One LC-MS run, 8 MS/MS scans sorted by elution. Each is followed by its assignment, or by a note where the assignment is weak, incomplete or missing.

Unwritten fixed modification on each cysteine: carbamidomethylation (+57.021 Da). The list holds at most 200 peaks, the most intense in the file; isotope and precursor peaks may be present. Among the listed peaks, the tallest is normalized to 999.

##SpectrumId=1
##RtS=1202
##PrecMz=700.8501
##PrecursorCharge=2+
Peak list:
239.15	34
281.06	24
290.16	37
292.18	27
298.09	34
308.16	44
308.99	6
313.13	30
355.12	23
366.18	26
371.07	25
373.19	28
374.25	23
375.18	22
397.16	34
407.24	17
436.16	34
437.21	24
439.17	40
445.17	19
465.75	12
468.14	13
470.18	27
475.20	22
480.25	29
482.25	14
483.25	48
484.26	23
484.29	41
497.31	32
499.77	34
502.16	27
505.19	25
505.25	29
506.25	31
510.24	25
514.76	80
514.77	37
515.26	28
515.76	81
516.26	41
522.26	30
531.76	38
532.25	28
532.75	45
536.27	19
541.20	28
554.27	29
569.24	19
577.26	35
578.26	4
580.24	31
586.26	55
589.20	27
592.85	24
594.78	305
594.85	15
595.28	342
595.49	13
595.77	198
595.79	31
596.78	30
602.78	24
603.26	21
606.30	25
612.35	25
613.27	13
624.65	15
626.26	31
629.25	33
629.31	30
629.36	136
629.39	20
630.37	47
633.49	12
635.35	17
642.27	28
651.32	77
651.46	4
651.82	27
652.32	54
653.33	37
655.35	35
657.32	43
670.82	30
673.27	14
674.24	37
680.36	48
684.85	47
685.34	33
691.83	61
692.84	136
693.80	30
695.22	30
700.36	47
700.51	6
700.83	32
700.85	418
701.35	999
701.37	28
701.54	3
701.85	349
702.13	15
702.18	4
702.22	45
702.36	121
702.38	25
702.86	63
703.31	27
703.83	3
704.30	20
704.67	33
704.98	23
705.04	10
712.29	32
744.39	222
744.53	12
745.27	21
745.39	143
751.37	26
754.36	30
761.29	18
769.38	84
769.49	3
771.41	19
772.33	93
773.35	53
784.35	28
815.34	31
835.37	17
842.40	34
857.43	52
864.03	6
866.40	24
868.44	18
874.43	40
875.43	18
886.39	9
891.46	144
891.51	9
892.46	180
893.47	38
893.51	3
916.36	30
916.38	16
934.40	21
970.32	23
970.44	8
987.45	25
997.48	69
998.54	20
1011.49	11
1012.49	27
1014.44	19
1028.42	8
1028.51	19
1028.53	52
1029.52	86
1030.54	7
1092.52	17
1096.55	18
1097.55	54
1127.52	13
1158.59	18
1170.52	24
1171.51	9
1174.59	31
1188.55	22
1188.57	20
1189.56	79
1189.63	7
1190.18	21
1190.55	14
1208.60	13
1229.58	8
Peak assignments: prec(2+) = 700.85 | y9(2+) 13C = 595.28 | y9(2+) = 594.78 | y6 = 744.39 | y9(2+) 13C2 = 595.77 | y7 = 891.46 | y6 13C = 745.39 | y5 = 629.36 | b6 = 772.33 | y10(2+) = 651.32 | y9-NH3(2+) = 586.26 | y8 = 1028.53 | y5 13C = 630.37 | b5 = 657.32 | y7-NH3 = 874.43 | y8(2+) = 514.77 | y8-NH3(2+) = 506.25 | b3 = 373.19 | y10(2+) 13C = 651.82 | y5-NH3 = 612.35 | b4 = 510.24 | y9-H2O = 1170.52 | y9 = 1188.55 | b8 = 1014.44 | y7-NH3 13C = 875.43 | a4 = 482.25 | b9 = 1127.52 | y8-NH3 = 1011.49 | b7 = 886.39 | y9-NH3 = 1171.51
Top candidate: VICHFDNQLVR
Conf.: very strong, 99%
Next best: -

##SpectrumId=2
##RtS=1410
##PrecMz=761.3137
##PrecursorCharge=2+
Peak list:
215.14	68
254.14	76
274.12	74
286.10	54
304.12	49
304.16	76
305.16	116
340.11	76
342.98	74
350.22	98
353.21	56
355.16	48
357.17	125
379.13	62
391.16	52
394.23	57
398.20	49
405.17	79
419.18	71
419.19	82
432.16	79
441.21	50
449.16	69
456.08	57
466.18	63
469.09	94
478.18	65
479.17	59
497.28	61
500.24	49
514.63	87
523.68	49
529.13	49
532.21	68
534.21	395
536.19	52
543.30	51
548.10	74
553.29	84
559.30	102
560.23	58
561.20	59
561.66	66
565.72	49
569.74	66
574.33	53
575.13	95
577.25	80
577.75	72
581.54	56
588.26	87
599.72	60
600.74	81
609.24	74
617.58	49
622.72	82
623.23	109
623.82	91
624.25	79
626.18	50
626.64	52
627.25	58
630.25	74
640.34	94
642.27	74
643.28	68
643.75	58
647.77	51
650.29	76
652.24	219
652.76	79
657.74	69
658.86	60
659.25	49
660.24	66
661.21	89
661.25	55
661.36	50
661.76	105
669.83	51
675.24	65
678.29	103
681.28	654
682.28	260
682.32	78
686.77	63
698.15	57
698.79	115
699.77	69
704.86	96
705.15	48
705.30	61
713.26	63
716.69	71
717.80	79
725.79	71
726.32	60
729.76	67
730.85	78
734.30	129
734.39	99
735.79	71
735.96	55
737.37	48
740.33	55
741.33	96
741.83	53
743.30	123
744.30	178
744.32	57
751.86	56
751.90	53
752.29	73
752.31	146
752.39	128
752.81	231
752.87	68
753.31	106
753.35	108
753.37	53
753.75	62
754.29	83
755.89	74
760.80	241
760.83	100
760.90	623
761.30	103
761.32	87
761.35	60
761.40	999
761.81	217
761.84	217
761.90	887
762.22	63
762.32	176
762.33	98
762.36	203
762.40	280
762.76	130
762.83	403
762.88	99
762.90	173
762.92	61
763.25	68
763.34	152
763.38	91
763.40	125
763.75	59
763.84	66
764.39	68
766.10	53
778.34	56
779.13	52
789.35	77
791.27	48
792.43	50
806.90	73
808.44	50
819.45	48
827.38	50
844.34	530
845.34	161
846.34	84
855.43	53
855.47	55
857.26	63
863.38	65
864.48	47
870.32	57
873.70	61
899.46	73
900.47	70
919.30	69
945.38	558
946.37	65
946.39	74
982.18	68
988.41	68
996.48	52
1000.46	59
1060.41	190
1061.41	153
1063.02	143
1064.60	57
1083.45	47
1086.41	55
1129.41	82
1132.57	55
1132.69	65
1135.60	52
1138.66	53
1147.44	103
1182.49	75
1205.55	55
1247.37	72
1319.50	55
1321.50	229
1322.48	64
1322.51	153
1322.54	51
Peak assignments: y5 = 681.28 | y7 = 945.38 | y6 = 844.34 | y4 = 534.21 | y5 13C = 682.28 | prec-NH3(2+) = 752.81 | y11 = 1321.50 | y11-H2O(2+) = 652.24 | y8 = 1060.41 | y6 13C = 845.34 | y8 13C = 1061.41 | y11 13C = 1322.51 | prec-H2O(2+) = 752.31 | b4-H2O = 357.17 | prec-NH3(2+) 13C = 753.31 | b7 = 678.29 | y9 = 1147.44 | y6 13C2 = 846.34 | y3 = 419.19 | y9-H2O = 1129.41 | b6 = 577.25 | y11-NH3(2+) = 652.76 | y12(2+) = 717.80 | a7 = 650.29 | y2 = 304.16 | y10-NH3(2+) = 609.24 | y7 13C = 946.39 | b9 = 988.41
Top candidate: SLSSSDTYFDDER
Conf.: very strong, 99%
Next best: -

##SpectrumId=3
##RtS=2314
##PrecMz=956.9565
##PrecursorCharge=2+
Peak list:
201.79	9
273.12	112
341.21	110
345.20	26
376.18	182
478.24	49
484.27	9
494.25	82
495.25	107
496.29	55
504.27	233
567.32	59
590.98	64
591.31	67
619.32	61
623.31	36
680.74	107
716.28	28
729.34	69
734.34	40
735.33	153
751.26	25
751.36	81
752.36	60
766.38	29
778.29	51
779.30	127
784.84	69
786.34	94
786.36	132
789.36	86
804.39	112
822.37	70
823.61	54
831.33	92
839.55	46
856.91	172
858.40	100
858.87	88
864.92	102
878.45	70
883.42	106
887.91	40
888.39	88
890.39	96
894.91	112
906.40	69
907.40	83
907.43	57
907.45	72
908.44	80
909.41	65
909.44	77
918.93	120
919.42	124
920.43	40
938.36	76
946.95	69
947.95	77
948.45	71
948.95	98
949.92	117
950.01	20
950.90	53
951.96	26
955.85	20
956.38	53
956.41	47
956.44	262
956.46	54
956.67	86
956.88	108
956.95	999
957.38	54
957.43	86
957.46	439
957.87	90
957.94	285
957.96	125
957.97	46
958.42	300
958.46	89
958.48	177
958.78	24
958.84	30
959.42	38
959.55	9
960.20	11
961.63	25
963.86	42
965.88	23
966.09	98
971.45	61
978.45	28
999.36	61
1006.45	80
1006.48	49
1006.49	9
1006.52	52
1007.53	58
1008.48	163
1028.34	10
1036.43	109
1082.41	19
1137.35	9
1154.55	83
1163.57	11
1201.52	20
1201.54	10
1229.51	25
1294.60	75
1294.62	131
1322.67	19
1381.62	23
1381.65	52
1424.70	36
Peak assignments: b3 = 376.18 | y12 = 1294.62 | y9-NH3(2+) = 495.25 | y17(2+) = 883.42 | prec-H2O(2+) 13C2 = 948.95 | b9-NH3 = 890.39 | y6 = 751.36 | y8 13C = 908.44 | y8 13C2 = 909.44 | prec-H2O(2+) = 947.95 | y8 = 907.45 | prec-H2O(2+) 13C = 948.45 | a6 = 591.31 | b6 = 619.32 | y6 13C = 752.36 | y9 13C = 1007.53 | b9 = 907.43 | y9 = 1006.52 | y13 = 1381.65 | b10 = 1006.48 | y6-NH3 = 734.34 | y5 = 623.31
Top candidate: FLDGVSSSNVGVQEPYSK
Conf.: strong, 90%
Next best: -

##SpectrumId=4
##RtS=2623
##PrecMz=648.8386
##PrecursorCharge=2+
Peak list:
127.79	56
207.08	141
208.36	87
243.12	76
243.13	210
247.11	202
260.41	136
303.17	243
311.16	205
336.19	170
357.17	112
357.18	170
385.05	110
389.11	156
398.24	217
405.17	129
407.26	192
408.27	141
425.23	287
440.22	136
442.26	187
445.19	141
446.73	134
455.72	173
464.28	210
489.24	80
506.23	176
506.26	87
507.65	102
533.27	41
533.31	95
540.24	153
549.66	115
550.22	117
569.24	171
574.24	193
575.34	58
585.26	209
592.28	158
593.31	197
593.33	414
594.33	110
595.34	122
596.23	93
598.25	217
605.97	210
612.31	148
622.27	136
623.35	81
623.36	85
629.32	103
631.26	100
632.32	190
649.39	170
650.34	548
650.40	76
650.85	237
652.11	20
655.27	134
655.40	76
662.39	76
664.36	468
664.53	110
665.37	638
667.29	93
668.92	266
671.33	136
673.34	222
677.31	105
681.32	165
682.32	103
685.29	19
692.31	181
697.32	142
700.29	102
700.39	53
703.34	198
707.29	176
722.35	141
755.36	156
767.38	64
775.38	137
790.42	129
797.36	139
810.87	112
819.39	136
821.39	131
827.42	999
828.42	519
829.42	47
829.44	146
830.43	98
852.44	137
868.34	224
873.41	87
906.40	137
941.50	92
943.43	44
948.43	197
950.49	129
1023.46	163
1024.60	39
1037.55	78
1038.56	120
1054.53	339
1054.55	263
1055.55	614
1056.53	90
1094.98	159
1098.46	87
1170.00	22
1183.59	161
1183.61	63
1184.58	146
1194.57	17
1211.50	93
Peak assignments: y7 = 827.42 | y7 13C = 828.42 | y6 = 664.36 | y5 = 593.33 | y9 = 1054.55 | b2 = 243.13 | y4 = 464.28 | y3 = 407.26 | b3 = 357.17 | y5 13C = 594.33 | b8-NH3 = 873.41 | y10 = 1183.61 | y7 13C2 = 829.42
Top candidate: IENIYAEGFIK
Conf.: very strong, 99%
Next best: -

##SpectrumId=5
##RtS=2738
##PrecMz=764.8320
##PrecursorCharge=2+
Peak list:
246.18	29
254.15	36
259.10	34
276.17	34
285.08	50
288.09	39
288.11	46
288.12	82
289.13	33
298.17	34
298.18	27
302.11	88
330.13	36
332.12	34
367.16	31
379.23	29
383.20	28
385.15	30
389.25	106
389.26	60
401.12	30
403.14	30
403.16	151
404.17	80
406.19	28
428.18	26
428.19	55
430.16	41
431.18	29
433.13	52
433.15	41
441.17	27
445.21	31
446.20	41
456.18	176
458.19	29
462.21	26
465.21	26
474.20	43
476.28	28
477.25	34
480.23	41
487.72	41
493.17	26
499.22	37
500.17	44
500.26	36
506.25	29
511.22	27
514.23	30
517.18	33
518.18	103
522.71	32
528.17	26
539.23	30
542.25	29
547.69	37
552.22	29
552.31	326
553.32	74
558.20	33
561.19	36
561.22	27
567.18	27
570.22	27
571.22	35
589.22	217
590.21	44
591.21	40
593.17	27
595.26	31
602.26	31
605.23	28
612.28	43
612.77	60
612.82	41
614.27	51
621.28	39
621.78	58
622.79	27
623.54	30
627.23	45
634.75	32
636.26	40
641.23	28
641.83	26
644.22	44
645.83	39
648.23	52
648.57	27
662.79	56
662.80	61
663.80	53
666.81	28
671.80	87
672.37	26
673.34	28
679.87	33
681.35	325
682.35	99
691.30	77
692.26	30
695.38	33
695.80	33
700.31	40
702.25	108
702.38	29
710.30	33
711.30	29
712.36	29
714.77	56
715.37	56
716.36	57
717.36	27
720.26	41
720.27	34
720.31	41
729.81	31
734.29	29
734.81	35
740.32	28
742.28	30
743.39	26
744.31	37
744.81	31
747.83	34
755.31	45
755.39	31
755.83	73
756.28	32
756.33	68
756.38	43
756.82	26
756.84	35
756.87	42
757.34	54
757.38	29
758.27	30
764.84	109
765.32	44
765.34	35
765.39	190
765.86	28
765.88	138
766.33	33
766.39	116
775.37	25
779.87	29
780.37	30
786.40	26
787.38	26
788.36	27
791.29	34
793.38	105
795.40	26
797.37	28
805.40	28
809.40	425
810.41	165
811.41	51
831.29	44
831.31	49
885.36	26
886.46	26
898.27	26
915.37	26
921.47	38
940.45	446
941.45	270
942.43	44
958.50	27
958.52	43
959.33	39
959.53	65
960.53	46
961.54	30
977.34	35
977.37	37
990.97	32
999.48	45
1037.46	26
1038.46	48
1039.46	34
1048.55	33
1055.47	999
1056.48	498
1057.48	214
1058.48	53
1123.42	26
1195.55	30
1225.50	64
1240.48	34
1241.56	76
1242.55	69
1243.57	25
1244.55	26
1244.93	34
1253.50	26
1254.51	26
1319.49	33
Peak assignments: y8 = 1055.47 | y8 13C = 1056.48 | y7 = 940.45 | y6 = 809.40 | y4 = 552.31 | y5 = 681.35 | y7 13C = 941.45 | b5 = 589.22 | y8 13C2 = 1057.48 | b4-H2O = 456.18 | y6 13C = 810.41 | DTW internal = 403.16 | b6-H2O = 702.25 | y3 = 389.25 | DTWD internal = 518.18 | y10(2+) = 671.80 | DTW internal 13C = 404.17 | y9 = 1241.56 | y4 13C = 553.32 | prec-H2O(2+) = 755.83 | y9 13C = 1242.55 | prec-H2O(2+) 13C = 756.33 | a10 = 1225.50 | y10-H2O(2+) = 662.80 | y9-NH3(2+) = 612.77 | y9(2+) 13C = 621.78 | y8 13C3 = 1058.48 | y6 13C2 = 811.41 | y8-NH3 = 1038.46 | b3 = 288.11 | b7-NH3 = 831.29 | b4 = 474.20 | y9-H2O(2+) = 612.28 | WDM internal = 433.15 | a4 = 446.20 | b6 = 720.26 | y11-H2O(2+) = 720.31 | y9(2+) = 621.28 | b8 = 977.37 | y2 = 276.17 | y8-NH3 13C = 1039.46 | DTW-H2O internal = 385.15 | EYI internal = 406.19 | a5 = 561.22 | prec-H2O(2+) 13C2 = 756.82 | y8-H2O = 1037.46 | b10 13C = 1254.51 | y7-NH3(2+) = 462.21 | b10 = 1253.50 | y9 13C2 = 1243.57
Top candidate: ADTWDMQEYITR
Conf.: very strong, 99%
Next best: -

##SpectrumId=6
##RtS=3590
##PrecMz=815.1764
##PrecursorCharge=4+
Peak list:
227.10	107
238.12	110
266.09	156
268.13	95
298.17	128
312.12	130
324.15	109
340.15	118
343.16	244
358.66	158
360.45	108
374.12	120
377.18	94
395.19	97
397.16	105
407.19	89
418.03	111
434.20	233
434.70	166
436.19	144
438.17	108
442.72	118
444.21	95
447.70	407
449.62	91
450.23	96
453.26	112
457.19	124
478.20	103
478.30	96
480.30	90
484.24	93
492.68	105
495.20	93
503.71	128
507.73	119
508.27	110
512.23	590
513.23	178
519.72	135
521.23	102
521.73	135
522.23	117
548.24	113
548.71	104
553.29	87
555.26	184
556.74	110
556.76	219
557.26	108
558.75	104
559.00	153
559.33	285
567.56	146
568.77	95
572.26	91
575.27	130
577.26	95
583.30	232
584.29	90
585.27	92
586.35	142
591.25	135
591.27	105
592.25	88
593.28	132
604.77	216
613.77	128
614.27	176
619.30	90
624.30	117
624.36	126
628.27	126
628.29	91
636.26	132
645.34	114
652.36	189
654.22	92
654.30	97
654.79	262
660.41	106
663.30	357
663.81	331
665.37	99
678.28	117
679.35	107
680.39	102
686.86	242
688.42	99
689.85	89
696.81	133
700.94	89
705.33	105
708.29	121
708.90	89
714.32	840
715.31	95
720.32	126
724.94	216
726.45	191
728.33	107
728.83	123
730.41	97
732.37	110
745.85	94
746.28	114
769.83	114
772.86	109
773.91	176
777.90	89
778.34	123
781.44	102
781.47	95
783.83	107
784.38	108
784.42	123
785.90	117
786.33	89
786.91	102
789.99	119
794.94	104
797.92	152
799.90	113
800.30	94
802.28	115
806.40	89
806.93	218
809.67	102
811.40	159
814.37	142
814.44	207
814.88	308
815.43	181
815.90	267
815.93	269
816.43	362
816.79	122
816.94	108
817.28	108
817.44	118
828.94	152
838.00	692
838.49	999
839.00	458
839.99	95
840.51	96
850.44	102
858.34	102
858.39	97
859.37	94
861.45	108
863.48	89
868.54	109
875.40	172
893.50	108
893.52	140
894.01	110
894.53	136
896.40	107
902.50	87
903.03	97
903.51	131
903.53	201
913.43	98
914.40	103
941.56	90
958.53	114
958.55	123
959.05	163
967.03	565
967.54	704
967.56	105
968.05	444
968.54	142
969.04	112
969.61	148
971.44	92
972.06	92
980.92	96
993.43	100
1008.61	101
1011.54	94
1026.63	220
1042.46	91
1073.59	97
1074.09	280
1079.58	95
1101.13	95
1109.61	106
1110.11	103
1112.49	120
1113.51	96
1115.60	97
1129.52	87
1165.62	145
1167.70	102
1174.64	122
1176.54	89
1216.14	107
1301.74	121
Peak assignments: y15(2+) 13C = 838.49 | b6 = 714.32 | y17(2+) 13C = 967.54 | y15(2+) = 838.00 | b9-H2O(2+) = 512.23 | y17(2+) = 967.03 | y17(2+) 13C2 = 968.05 | b8-H2O(2+) = 447.70 | b12(2+) = 663.30 | y15(3+) 13C = 559.33 | b12-NH3(2+) = 654.79 | b10(2+) = 556.76 | b11-H2O(2+) = 604.77 | y13(2+) = 724.94 | b11(2+) 13C = 614.27 | y15(3+) = 559.00 | y17(2+) 13C3 = 968.54 | y16-H2O(2+) = 893.52 | b11(2+) = 613.77 | b10 = 1112.49 | y17-NH3(2+) = 958.53 | b10-NH3(2+) = 548.24 | PEPAL internal = 508.27 | b3-NH3 = 324.15 | b14-NH3(2+) = 783.83 | b9(2+) = 521.23 | y10 = 1167.70 | PEPA internal = 395.19 | b12-H2O(2+) = 654.30 | y19(2+) = 1073.59 | b18-NH3(2+) = 980.92 | y8 = 941.56
Top candidate: KPDCVNPTEANVEEPEPALLIKPEDIVLK
Conf.: weak, 60%
Next best: something unlisted, weak, 40%

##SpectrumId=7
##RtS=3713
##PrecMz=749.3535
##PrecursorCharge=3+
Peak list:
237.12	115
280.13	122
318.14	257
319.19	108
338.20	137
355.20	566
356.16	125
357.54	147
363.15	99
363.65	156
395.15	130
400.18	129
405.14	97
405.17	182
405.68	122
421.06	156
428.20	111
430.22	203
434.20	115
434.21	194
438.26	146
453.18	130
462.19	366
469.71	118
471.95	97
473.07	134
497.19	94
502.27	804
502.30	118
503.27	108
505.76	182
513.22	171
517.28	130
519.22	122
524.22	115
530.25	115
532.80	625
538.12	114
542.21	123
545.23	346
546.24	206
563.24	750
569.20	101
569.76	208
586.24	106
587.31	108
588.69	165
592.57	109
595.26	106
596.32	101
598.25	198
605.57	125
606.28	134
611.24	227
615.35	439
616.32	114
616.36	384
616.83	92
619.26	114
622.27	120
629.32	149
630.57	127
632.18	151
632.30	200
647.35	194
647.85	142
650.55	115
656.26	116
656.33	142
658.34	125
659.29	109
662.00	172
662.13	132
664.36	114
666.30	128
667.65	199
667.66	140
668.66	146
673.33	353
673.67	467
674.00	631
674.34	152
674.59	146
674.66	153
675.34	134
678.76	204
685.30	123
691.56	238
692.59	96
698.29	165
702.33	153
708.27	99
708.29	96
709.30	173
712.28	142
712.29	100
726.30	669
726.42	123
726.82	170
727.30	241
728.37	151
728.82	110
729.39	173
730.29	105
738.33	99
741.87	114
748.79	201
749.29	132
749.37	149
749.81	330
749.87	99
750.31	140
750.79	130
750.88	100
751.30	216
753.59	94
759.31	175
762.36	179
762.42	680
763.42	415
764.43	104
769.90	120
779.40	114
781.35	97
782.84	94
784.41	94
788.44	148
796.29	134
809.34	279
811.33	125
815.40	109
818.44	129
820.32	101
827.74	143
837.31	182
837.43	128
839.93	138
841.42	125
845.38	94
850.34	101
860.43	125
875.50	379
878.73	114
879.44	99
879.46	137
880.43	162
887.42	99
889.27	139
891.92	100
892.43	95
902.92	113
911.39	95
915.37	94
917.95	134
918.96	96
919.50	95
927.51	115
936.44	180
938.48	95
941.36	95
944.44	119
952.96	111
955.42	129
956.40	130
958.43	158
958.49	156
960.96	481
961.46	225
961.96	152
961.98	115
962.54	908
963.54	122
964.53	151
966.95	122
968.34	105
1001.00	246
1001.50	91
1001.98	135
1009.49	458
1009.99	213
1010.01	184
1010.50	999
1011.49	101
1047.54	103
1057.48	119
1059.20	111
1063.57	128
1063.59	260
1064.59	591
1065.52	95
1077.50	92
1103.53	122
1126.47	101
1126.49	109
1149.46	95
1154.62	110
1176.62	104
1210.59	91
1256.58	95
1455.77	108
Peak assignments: y8 = 962.54 | y4 = 502.27 | PSGGYT internal = 563.24 | y6 = 762.42 | y18(3+) 13C2 = 674.00 | y3 = 355.20 | y17(2+) = 960.96 | y18(3+) 13C = 673.67 | y18(2+) = 1009.49 | y5 = 615.35 | y6 13C = 763.42 | y7 = 875.50 | PSGGY internal = 462.19 | y18(3+) = 673.33 | y9 = 1063.59 | y18-NH3(2+) = 1001.00 | y17(2+) 13C = 961.46 | y18(2+) 13C = 1009.99 | y15-NH3(2+) = 880.43 | y18(3+) 13C3 = 674.34 | y12(2+) = 728.37 | y7(2+) = 438.26 | b4-H2O = 395.15 | y14(2+) = 860.43 | y8 13C = 963.54 | y13-H2O(2+) = 769.90 | y4 13C = 503.27 | y10-H2O(2+) = 587.31 | y12 = 1455.77 | y10(2+) = 596.32 | y19-NH3(2+) = 1065.52 | y18-NH3(2+) 13C = 1001.50
Top candidate: [+42.0106]-GEPSGGYTYTQTSIFLFHAK
Conf.: strong, 90%
Next best: -

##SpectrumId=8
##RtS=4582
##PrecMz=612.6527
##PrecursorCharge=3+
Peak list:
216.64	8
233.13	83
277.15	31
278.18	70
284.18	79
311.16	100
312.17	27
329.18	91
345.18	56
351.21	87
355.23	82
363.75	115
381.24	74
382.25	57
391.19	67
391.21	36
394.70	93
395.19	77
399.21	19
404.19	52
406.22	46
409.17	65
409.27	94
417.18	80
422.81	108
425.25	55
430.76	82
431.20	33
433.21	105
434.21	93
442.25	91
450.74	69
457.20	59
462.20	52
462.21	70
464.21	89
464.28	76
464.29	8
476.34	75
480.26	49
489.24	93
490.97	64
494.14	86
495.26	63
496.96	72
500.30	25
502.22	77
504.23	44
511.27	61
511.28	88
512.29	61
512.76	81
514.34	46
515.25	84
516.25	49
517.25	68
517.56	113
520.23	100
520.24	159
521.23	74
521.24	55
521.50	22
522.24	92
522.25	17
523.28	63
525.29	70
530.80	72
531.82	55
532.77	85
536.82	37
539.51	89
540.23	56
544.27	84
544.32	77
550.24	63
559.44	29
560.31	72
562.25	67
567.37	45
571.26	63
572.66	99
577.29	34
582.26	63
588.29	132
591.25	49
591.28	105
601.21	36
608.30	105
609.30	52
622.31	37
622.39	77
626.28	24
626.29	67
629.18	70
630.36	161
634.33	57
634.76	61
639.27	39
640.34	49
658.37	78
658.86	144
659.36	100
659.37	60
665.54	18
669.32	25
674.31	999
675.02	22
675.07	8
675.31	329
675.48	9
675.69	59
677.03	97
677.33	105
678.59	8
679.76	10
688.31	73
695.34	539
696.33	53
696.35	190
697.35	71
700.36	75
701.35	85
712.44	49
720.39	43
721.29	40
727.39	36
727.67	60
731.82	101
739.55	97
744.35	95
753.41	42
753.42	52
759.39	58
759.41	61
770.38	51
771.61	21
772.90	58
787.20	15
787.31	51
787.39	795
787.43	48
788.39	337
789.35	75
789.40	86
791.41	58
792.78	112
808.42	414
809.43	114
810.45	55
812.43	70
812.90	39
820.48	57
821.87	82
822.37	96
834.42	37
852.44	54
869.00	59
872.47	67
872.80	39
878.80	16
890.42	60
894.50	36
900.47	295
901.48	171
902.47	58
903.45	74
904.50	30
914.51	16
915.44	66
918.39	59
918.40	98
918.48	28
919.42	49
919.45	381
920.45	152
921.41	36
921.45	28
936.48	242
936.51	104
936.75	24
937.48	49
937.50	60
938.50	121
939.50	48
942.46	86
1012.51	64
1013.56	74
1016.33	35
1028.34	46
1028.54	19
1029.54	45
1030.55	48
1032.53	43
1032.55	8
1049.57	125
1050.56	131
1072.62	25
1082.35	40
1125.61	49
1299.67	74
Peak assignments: b6 = 674.31 | b7 = 787.39 | y5 = 695.34 | y6 = 808.42 | y7-NH3 = 919.45 | b7 13C = 788.39 | b6 13C = 675.31 | b8 = 900.47 | y7 = 936.48 | y5 13C = 696.35 | b4 = 520.24 | y7-NH3 13C = 920.45 | y11(2+) = 658.86 | y8 = 1049.57 | y6 13C = 809.43 | y4 = 608.30 | y4-NH3 = 591.28 | y5-H2O = 677.33 | y11(2+) 13C = 659.36 | QLS internal = 329.18 | ILQ internal = 355.23 | b4-H2O = 502.22 | PGILQL internal = 622.39 | y11-NH3 = 1299.67 | y5 13C2 = 697.35 | y8(2+) = 525.29 | b8(2+) = 450.74 | a8 = 872.47 | b3 = 391.19 | y11(2+) 13C = 659.37 | a7 = 759.39 | y6-NH3 = 791.41 | b4 13C = 521.24 | y14-NH3(2+) = 852.44 | y4 13C = 609.30 | b7-NH3 = 770.38 | y3 = 480.26 | y7 13C = 937.48 | y8-NH3 = 1032.53 | y2-NH3 = 277.15 | y7-H2O = 918.48 | b9 = 1028.54 | b4 13C2 = 522.25
Top candidate: DKFEPGILQLSQWFK
Conf.: very strong, 99%
Next best: -

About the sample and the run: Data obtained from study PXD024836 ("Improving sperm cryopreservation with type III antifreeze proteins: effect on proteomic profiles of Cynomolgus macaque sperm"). Sample conditions: organism: Macaca fascicularis; material: sperm. Protein digestion was performed with trypsin. Instrument of acquisition: timsTOF Pro.